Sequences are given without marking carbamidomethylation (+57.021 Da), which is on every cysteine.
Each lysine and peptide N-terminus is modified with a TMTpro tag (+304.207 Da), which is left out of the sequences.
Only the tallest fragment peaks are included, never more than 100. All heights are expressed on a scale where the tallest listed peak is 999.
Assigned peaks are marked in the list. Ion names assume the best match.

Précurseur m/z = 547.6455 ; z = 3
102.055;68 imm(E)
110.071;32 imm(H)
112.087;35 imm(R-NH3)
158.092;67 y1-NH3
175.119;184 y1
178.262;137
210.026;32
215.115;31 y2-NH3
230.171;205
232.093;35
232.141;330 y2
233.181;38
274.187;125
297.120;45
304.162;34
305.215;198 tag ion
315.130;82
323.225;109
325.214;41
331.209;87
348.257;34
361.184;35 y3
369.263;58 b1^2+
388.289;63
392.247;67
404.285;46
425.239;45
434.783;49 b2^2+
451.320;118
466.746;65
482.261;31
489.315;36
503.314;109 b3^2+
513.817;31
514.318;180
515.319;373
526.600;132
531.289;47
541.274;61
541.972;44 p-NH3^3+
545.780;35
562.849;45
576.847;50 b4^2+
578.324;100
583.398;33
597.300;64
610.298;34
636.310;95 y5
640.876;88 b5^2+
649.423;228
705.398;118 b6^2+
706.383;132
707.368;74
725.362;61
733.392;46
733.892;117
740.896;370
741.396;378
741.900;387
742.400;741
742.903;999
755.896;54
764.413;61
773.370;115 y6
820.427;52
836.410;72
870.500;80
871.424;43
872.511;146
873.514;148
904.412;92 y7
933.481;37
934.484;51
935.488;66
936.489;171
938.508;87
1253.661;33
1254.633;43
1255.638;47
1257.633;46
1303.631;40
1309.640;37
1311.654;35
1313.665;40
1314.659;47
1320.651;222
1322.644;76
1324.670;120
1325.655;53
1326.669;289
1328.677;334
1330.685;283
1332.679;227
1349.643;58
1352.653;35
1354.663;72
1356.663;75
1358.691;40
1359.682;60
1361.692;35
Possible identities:
#1 KMHFQEGR (prob. 90%)
Modified residues: only the fixed ones
Elemental formula: C60[13C]14H119N17[15N]4O18S
Mass error: +2.0 ppm
Explained intensity: 16%
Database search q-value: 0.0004
Protein's organism: Mus musculus
Stretches of unproven order: none

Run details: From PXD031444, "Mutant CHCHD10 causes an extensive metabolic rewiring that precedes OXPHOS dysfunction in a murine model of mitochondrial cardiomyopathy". organism=Mus musculus. Conditions of this sample: material: heart. The peptides come from proteins digested with trypsin. Fragmentation was carried out by HCD, with Orbitrap Fusion Lumos as the instrument.